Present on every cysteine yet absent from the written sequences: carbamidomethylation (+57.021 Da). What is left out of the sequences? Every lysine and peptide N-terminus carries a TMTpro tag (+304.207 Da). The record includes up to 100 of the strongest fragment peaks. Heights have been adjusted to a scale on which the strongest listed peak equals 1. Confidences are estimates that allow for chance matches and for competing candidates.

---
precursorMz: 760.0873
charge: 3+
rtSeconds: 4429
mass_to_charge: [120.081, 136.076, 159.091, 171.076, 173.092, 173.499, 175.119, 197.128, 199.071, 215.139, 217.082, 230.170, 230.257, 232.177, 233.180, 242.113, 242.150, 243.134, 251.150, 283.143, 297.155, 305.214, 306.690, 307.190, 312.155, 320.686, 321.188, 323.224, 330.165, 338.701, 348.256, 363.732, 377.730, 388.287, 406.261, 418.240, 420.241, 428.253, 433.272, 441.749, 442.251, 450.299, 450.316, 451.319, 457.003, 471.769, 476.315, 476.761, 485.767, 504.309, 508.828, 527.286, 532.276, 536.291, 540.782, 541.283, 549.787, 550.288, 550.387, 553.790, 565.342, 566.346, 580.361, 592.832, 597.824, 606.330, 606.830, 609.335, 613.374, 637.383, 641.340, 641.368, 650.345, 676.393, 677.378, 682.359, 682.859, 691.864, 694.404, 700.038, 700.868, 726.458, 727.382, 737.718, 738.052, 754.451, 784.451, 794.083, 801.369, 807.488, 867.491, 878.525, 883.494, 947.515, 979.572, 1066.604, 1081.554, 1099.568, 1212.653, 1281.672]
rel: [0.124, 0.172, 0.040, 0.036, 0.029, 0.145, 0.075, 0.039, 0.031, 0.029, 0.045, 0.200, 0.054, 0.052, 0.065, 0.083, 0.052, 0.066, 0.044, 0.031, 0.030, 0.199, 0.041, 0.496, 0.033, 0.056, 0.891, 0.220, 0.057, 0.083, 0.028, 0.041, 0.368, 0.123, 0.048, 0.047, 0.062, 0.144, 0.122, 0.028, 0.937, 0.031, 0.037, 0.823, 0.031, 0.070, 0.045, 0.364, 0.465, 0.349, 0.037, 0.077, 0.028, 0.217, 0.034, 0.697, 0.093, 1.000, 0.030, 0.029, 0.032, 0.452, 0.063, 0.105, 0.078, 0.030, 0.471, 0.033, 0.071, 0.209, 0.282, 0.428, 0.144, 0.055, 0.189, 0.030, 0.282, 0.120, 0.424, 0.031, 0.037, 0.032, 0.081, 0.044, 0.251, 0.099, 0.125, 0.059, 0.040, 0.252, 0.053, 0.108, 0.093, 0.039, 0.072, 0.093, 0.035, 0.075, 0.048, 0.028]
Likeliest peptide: QAHLESELSTALQDK, probability 0.99
Formula: C86[13C]14H166N22[15N]4O33 | Calculated monoisotopic mass: 2277.2462 Da | Explained intensity: 69% | Backbone bonds with an ion: 14 of 14 | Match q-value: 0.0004 | Source protein: Nuclear mitotic apparatus protein 1 (Numa1, F1LW91) | Location: 357-371 | Precursor neutral mass: 2277.240 Da
Annotation: b7^2 = 550.288, b5^2 = 442.251, b3^2 = 321.188, y1 = 451.319, b7-H2O^2 = 541.283, b8^2 = 606.830, b6^2 = 485.767, y2 = 566.346, b3 = 641.368, y3 = 694.404, b4^2 = 377.730, b6-H2O^2 = 476.761, b2 = 504.309, b9-H2O^2 = 641.340, y4 = 807.488, tag ion = 305.214, y3-NH3 = 677.378, b9^2 = 650.345, b1 = 433.272, b10-H2O^2 = 691.864, y5 = 878.525, b4 = 754.451, y7 = 1066.604, b5 = 883.494, y3-H2O^2 = 338.701, b11-H2O^2 = 727.382, b8-H2O^2 = 597.824, b7 = 1099.568, y6 = 979.572, a3 = 613.374, internal LE = 243.134, internal LES = 330.165, y3-H2O = 676.393, internal LQ = 242.150, b8 = 1212.653, internal ES = 217.082, a2 = 476.315, internal HL = 251.150, b10^2 = 700.868, b7-H2O = 1081.554, internal LES-H2O = 312.155, a4 = 726.458, internal ES-H2O = 199.071, internal LE-CO = 215.139, internal TA = 173.092, b9-H2O = 1281.672

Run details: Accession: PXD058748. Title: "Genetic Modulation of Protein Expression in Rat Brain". The sample was taken from Rattus norvegicus. The sample: material: whole brain. Protein cleavage by trypsin. Acquisition details: instrument Orbitrap Fusion, fragmentation HCD.